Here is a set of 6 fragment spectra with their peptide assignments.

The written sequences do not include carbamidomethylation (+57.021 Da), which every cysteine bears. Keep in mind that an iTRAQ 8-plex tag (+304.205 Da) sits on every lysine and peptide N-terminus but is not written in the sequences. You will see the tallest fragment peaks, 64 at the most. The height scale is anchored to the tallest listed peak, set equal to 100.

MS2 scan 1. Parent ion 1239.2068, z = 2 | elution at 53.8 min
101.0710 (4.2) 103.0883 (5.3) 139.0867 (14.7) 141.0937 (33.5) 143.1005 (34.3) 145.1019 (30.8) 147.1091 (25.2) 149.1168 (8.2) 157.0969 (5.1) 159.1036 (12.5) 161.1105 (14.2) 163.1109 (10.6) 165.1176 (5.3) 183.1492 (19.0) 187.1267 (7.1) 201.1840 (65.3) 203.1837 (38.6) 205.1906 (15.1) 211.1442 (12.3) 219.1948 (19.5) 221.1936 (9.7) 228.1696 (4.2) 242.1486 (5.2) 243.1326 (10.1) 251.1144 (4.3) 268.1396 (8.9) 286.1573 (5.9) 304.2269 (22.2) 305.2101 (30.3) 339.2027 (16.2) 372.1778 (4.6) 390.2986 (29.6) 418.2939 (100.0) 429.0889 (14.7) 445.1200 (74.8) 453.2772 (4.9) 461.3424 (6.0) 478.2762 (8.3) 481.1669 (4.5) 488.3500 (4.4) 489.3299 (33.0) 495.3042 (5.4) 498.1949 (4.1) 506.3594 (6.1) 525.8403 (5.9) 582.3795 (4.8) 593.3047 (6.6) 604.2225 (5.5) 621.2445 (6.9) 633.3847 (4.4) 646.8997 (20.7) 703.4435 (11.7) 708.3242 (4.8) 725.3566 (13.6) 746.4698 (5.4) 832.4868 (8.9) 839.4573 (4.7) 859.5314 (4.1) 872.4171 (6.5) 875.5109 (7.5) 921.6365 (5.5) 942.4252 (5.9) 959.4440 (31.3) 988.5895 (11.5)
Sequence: IAKELEIIPLQRDDES [probable, 90%]
Calculated monoisotopic mass: 2476.3998 Da
Bond coverage: 6 of 15
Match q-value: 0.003
Measured neutral mass: 2476.399 Da
Ions assigned: immonium Q (101.0710); tag ion (305.2101); internal-PLQ (339.2027); internal-ELE (372.1778); a1 (390.2986); b1 (418.2939); a2 (461.3424); b2 (489.3299); internal-PLQR (495.3042); y10^2 (593.3047); y5-NH3 (604.2225); y5 (621.2445); internal-AKE (633.3847); internal-PLQRDD (725.3566); internal-AKEL (746.4698); b3 (921.6365); y8 (959.4440)

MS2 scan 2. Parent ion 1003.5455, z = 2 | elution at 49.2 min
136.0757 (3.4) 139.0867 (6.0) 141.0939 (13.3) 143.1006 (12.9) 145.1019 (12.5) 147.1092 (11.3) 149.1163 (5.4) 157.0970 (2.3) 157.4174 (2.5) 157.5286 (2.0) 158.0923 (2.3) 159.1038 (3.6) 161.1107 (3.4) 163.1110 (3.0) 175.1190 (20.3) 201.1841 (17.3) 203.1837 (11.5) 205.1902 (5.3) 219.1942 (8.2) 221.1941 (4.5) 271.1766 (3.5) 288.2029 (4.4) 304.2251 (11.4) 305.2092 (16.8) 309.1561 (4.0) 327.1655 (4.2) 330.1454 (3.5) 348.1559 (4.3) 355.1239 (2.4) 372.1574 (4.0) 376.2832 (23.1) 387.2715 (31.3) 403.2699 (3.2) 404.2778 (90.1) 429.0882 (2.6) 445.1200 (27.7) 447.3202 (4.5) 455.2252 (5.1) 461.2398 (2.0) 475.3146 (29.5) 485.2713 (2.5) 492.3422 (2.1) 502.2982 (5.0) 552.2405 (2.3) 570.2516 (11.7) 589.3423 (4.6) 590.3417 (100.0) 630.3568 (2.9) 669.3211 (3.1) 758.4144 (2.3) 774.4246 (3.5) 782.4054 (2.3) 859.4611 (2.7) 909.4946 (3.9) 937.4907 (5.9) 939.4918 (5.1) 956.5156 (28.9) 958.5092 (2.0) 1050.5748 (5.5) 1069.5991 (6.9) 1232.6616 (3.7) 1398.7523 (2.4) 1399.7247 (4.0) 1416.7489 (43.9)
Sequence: VADPSYLPTQQDVLR [secure, 99%]
Calculated monoisotopic mass: 2005.0787 Da
Bond coverage: 13 of 14
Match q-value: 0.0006
Measured neutral mass: 2005.076 Da
Ions assigned: immonium Y (136.0757); y1-NH3 (158.0923); y1 (175.1190); y2-NH3 (271.1766); y2 (288.2029); tag ion (305.2092); internal-PTQ-H2O (309.1561); internal-PTQ (327.1655); internal-PSY-H2O (330.1454); internal-PSY (348.1559); a1 (376.2832); y3 (387.2715); b1 (404.2778); a2 (447.3202); internal-PTQQ (455.2252); internal-PSYL (461.2398); b2 (475.3146); y4-NH3 (485.2713); y4 (502.2982); internal-PTQQD (570.2516); b3 (590.3417); y5 (630.3568); internal-PTQQDV (669.3211); y6 (758.4144); b5 (774.4246); y7 (859.4611); a6 (909.4946); b6 (937.4907); y8-NH3 (939.4918); y8 (956.5156); b7 (1050.5748); y9 (1069.5991); y10 (1232.6616); y12-NH3 (1399.7247); y12 (1416.7489)

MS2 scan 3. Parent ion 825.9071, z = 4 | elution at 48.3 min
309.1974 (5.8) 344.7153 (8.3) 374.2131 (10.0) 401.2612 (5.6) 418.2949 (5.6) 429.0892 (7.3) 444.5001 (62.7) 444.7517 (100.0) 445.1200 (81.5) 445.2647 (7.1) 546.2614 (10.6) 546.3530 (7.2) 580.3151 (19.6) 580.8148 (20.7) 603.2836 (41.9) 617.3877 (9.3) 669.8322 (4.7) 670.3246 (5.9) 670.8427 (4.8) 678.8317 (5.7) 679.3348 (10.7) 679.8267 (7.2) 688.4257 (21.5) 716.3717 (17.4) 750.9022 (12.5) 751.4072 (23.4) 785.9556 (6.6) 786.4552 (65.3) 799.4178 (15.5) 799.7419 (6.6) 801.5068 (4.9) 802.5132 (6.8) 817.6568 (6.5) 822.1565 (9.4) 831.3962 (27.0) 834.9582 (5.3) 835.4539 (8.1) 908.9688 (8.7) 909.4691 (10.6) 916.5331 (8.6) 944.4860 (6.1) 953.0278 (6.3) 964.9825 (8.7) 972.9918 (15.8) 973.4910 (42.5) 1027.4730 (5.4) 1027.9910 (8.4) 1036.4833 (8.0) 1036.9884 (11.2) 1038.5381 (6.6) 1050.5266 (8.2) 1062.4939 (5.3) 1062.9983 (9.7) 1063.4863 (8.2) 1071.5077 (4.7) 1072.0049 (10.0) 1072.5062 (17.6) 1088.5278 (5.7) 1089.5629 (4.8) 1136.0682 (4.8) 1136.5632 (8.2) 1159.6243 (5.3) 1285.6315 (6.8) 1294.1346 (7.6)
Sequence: LQAALDNEAGGRPAM[+15.9949]EPGNGSLDLGGDAAGR [secure, 99%]
Calculated monoisotopic mass: 3299.6107 Da
Bond coverage: 18 of 30
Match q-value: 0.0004
Measured neutral mass: 3299.599 Da
Ions assigned: y4 (374.2131); b1 (418.2949); y6 (546.2614); b2 (546.3530); y7 (603.2836); b3 (617.3877); y15-H2O^2 (669.8322); y15-NH3^2 (670.3246); y15^2 (678.8317); b4 (688.4257); y8 (716.3717); b12^2 (750.9022); b13^2 (799.4178); b5 (801.5068); y9 (831.3962); b14^2 (834.9582); b14^2 M+1 (835.4539); b6 (916.5331); y10 (944.4860); b16^2 (972.9918); y22-NH3^2 (1027.4730); y22-NH3^2 M+1 (1027.9910); y23-H2O^2 (1062.4939); y23-NH3^2 (1062.9983); y23-NH3^2 M+1 (1063.4863); y23^2 (1071.5077); y23^2 M+1 (1072.0049); y23^2 M+2 (1072.5062); y12 (1088.5278); b8 (1159.6243)

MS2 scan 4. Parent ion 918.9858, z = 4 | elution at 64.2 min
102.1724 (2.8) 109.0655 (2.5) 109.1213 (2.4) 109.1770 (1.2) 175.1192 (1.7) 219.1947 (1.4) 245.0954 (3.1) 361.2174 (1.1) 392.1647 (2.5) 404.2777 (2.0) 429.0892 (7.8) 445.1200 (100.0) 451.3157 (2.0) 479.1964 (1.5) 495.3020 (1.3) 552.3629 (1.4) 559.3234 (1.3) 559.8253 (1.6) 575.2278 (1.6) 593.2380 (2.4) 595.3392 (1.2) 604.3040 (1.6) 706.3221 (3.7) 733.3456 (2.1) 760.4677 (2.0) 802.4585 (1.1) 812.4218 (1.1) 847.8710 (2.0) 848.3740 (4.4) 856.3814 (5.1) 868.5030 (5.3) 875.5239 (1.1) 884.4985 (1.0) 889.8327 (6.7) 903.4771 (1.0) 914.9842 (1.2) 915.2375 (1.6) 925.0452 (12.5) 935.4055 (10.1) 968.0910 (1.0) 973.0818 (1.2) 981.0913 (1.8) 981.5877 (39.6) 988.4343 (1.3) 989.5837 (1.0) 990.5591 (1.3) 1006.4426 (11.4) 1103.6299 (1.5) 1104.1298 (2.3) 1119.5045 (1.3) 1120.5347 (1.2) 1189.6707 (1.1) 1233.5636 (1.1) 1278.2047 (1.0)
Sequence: VLELDNVKSEIIPM[+15.9949]FSNLASDEQDSVR [secure, 99%]
Calculated monoisotopic mass: 3671.9178 Da
Bond coverage: 14 of 26
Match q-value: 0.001
Measured neutral mass: 3671.914 Da
Ions assigned: y1 (175.1192); y3 (361.2174); internal-PM[+15.9949]F (392.1647); b1 (404.2777); internal-PM[+15.9949]FS (479.1964); internal-PM[+15.9949]FSN (593.2380); y5 (604.3040); internal-PM[+15.9949]FSNL (706.3221); y6 (733.3456); b8^2 (760.4677); y15-NH3^2 (847.8710); y7 (848.3740); y15^2 (856.3814); b10^2 (868.5030); b11^2 (925.0452); y8 (935.4055); b12-NH3^2 (973.0818); b12^2 (981.5877); y9-H2O (988.4343); y9 (1006.4426); b14^2 (1103.6299); b14^2 M+1 (1104.1298); y11 (1233.5636)

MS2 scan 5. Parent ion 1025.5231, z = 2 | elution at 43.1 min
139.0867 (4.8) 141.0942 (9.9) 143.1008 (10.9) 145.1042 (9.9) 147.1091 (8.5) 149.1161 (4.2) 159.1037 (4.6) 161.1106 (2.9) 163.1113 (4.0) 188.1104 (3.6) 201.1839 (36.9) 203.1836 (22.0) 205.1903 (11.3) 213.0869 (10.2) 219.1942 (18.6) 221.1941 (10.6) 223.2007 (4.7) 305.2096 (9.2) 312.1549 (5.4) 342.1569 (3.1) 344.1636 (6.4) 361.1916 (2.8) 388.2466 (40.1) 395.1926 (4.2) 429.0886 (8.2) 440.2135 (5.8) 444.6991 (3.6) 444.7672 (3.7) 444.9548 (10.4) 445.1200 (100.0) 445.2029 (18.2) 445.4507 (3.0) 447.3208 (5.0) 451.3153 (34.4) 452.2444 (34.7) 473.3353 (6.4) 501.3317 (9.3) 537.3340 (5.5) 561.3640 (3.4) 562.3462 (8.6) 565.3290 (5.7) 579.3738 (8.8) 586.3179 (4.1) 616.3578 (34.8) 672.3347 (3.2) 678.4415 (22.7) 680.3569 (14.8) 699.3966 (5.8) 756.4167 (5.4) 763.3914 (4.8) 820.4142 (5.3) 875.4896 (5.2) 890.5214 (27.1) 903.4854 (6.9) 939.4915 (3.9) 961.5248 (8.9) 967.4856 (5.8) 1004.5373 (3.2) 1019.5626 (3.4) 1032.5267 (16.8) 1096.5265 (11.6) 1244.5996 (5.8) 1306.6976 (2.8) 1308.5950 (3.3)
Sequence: M[+15.9949]IDM[+15.9949]GFEPDVQK [secure, 99%]
Calculated monoisotopic mass: 2049.0372 Da
Bond coverage: 8 of 11
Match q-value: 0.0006
Measured neutral mass: 2049.032 Da
Ions assigned: tag ion (305.2096); internal-PDV (312.1549); internal-PDVQ (440.2135); y1 (451.3153); b1 (452.2444); b2-CH4SO (501.3317); a2 (537.3340); y2-H2O (561.3640); y2-NH3 (562.3462); b2 (565.3290); y2 (579.3738); b3-CH4SO (616.3578); y3 (678.4415); b3 (680.3569); b4-CH4SO (763.3914); b5-CH4SO (820.4142); y5 (890.5214); b6-CH4SO (967.4856); y6 (1019.5626); b7-CH4SO (1096.5265); y9-CH4SO (1306.6976); b9-CH4SO (1308.5950)

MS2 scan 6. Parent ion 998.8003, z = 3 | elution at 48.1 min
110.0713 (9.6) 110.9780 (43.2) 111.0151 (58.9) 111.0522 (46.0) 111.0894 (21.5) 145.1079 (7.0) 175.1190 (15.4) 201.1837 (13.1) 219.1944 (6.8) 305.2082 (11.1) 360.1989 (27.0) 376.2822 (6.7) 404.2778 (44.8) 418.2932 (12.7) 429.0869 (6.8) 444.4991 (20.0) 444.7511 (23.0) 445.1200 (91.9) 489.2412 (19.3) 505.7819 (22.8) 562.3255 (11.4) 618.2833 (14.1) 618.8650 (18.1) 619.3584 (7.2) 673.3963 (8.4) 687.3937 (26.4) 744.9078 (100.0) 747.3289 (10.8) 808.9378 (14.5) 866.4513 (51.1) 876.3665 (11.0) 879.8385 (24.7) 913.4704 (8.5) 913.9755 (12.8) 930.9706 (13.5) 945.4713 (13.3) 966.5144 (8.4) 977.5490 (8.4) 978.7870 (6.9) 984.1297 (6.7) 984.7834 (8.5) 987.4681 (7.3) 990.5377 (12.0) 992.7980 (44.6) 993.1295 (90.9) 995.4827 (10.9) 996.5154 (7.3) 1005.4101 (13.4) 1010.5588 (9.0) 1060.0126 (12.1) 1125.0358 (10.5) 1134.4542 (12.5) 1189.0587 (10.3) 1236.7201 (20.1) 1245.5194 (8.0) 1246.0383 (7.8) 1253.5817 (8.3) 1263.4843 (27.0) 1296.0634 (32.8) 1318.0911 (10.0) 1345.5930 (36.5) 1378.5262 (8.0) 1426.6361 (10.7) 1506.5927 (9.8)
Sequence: VTSFRDLIHDQDEEEEEEEGQR [secure, 99%]
Calculated monoisotopic mass: 2993.3793 Da
Bond coverage: 17 of 21
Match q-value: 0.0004
Measured neutral mass: 2993.379 Da
Ions assigned: immonium H (110.0713); y1 (175.1190); tag ion (305.2082); y3 (360.1989); a1 (376.2822); b1 (404.2778); y4 (489.2412); b6^2 (505.7819); b7^2 (562.3255); y5 (618.2833); b8^2 (618.8650); b8^2 M+1 (619.3584); b9^2 (687.3937); b10^2 (744.9078); y6 (747.3289); b11^2 (808.9378); b12^2 (866.4513); y7 (876.3665); y14^2 (879.8385); b13^2 (930.9706); parent-H2O^3 (992.7980); parent-NH3^3 (993.1295); b14^2 (995.4827); y8 (1005.4101); b6 (1010.5588); b15^2 (1060.0126); y9 (1134.4542); b17^2 (1189.0587); b8 (1236.7201); y20^2 (1245.5194); y20^2 M+1 (1246.0383); b18^2 (1253.5817); y10 (1263.4843); y21^2 (1296.0634); b19^2 (1318.0911); y11 (1378.5262); y12 (1506.5927)

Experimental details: Sampled organism(s): Rattus rattus. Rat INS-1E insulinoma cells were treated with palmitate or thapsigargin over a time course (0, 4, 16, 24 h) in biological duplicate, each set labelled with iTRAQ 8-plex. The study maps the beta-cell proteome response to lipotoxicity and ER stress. Protein cleavage by trypsin. Spectra were acquired by HCD fragmentation; the instrument was LTQ Orbitrap Velos.